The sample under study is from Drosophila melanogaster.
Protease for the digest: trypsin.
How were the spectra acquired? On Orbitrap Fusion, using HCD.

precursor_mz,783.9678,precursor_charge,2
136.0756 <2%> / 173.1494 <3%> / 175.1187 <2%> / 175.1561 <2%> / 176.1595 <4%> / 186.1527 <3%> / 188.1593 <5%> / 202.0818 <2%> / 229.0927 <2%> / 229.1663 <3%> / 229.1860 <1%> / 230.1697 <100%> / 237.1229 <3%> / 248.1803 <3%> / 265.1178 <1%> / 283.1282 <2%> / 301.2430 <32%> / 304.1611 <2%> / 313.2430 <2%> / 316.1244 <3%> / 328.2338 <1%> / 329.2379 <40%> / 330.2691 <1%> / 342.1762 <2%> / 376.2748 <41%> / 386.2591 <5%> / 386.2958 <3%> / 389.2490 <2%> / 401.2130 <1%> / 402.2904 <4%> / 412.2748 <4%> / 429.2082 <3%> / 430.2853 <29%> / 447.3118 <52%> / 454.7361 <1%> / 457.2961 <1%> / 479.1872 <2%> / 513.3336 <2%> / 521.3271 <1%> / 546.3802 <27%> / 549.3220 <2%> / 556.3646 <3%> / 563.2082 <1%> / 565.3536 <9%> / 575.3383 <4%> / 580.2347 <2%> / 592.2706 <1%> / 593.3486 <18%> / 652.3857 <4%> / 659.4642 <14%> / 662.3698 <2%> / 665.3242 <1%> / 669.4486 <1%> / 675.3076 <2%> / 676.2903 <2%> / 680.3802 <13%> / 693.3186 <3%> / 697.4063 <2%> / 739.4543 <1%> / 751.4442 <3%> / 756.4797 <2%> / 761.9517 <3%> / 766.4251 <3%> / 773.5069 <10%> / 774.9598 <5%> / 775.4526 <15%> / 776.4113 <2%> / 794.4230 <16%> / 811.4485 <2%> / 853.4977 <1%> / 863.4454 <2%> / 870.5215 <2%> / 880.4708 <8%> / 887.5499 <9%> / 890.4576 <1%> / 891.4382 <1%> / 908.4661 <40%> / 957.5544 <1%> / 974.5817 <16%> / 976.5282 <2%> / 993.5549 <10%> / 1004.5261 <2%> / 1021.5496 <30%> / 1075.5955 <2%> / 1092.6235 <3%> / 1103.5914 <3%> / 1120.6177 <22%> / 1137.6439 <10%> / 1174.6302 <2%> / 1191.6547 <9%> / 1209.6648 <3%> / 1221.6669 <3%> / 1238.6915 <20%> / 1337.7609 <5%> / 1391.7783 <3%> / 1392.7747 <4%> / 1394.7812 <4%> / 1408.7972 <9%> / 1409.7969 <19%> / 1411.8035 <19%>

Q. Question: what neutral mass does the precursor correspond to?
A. Multiplying (m/z − 1.00728) by 2 gives a neutral mass of 1565.921 Da.

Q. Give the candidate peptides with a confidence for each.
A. [+229.1629]-VTYSNNLVAK[+229.1629]
Conf.: secure, 99%
Competing matches: n/a

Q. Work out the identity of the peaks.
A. Y immonium at 136.0756, int SN at 202.0818, int NN at 229.0927, intact tag at 230.1697, int TY-CO at 237.1229, int TY at 265.1178, a1 at 301.2430, int SNN at 316.1244, b1 at 329.2379, int NNL at 342.1762, y1 at 376.2748, a2 at 402.2904, b2-H2O at 412.2748, int SNNL at 429.2082, b2 at 430.2853, y2 at 447.3118, int YSNN at 479.1872, y3 at 546.3802, a3 at 565.3536, b3-H2O at 575.3383, b3 at 593.3486, a4 at 652.3857, y4 at 659.4642, b4-H2O at 662.3698, b4 at 680.3802, y5-NH3 at 756.4797, a5 at 766.4251, y5 at 773.5069, precursor-H2O++ at 774.9598, precursor-NH3++ at 775.4526, b5-H2O at 776.4113, b5 at 794.4230, y6-NH3 at 870.5215, a6 at 880.4708, y6 at 887.5499, b6-H2O at 890.4576, b6-NH3 at 891.4382, b6 at 908.4661, y7-NH3 at 957.5544, y7 at 974.5817, a7 at 993.5549, b7-NH3 at 1004.5261, b7 at 1021.5496, a8 at 1092.6235, b8-NH3 at 1103.5914, b8 at 1120.6177, y8 at 1137.6439, b9-NH3 at 1174.6302, b9 at 1191.6547, y9-NH3 at 1221.6669, y9 at 1238.6915

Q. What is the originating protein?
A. GH14494p (Dmel\CG17919, Q9VI09), residues 44 to 53.

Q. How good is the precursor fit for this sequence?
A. By calculation the m/z is 783.9664, which means an error of +1.8 ppm.